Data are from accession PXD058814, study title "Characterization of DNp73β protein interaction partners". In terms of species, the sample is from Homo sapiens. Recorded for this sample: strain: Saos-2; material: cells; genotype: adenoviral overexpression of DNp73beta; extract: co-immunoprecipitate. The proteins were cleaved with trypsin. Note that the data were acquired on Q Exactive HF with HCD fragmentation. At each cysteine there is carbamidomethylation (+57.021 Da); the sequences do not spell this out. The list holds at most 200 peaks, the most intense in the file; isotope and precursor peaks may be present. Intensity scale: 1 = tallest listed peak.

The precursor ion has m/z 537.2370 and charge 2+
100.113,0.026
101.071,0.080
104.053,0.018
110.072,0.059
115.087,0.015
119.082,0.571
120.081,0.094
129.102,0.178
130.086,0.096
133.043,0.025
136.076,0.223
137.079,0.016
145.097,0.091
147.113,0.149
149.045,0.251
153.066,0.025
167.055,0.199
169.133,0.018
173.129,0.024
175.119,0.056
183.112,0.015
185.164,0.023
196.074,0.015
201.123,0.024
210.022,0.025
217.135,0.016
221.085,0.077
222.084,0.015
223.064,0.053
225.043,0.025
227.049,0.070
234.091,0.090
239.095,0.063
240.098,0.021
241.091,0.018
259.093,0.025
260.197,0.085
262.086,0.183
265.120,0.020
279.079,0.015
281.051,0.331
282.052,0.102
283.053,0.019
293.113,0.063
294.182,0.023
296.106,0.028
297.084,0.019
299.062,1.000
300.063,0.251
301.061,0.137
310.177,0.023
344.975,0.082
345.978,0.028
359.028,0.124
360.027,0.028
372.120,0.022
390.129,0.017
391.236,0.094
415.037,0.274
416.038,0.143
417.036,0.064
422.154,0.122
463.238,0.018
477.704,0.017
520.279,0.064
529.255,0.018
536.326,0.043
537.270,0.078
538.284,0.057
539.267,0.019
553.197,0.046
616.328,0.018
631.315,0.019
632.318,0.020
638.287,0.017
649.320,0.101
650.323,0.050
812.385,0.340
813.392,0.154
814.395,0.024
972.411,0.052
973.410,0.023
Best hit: TCYEEMLK
Confidence in the match: 99%
Modifications: only the fixed ones
Elemental formula: C45H72N10O16S2
Bond coverage: 7 of 7
Organism: Homo sapiens
Observed mass: 1072.459 Da
Order not fixed by the main ion series: none
Peak annotations:
- y(6)+, 812.385
- imm(Y), 136.076
- b(2)+, 262.086
- y(1)-H2O+, 129.102
- y(6)+ 13C, 813.392
- y(1)+, 147.113
- int YEE, 422.154
- y(5)+, 649.320
- y(1)-NH3+, 130.086
- y(3)+, 391.236
- a(2)+, 234.091
- y(2)+, 260.197
- y(4)+, 520.279
- y(7)+, 972.411
- y(5)+ 13C, 650.323
- int YEEM, 553.197
- imm(C(cam)), 133.043
- y(6)+ 13C2, 814.395
- y(7)+ 13C, 973.410
- int EEM-H2O, 372.120
- y(5)-H2O+, 631.315
- imm(M), 104.053
- int EEM, 390.129
- y(7)-H2O++, 477.704
- imm(Y) 13C, 137.079